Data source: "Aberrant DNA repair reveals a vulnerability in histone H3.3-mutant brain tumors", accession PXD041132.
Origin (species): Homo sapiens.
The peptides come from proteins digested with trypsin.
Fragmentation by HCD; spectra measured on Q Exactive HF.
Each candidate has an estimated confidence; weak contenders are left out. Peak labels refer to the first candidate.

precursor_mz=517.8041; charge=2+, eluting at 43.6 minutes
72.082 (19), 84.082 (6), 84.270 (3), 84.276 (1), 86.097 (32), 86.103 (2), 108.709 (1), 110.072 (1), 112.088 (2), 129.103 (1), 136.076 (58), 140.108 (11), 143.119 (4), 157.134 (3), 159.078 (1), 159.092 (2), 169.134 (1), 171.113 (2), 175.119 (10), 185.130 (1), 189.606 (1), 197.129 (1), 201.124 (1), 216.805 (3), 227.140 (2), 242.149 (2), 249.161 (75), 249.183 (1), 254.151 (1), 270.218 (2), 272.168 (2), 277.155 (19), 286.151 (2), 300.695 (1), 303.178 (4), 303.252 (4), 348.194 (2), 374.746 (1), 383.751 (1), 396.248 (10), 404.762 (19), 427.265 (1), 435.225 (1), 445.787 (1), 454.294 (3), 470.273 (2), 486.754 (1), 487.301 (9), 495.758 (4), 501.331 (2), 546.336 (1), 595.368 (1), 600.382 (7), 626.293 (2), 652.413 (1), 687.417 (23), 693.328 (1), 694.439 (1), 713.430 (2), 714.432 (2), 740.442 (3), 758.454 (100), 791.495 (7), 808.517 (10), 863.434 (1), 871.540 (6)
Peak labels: 86.097 (imm(L/I)), 112.088 (imm(R-NH3)), 136.076 (imm(Y)), 157.134 (int. IA-CO), 159.078 (int. AS), 175.119 (y1), 185.130 (int. IA), 201.124 (int. SL), 249.161 (a2), 277.155 (b2), 286.151 (y2-NH3), 300.695 (y4(2+)), 303.178 (y2), 348.194 (b3), 427.265 (y7-H2O(2+)), 435.225 (b4), 470.273 (y3-NH3), 487.301 (y3), 600.382 (y4), 687.417 (y5), 740.442 (y6-H2O), 758.454 (y6), 871.540 (y7)
Candidate sequences:
1. YIASLK(+56.03)QR (90%)
Mods: propionylation on K6 | Theoretical neutral mass: 1033.5920 Da | Explained intensity: 71% | Cleavages seen: 7 of 7 | Protein match: Proteasome subunit alpha type-7 (PSMA7, O14818) | Organism: Homo sapiens | Neutral mass: 1033.594 Da | Order taken from the database: none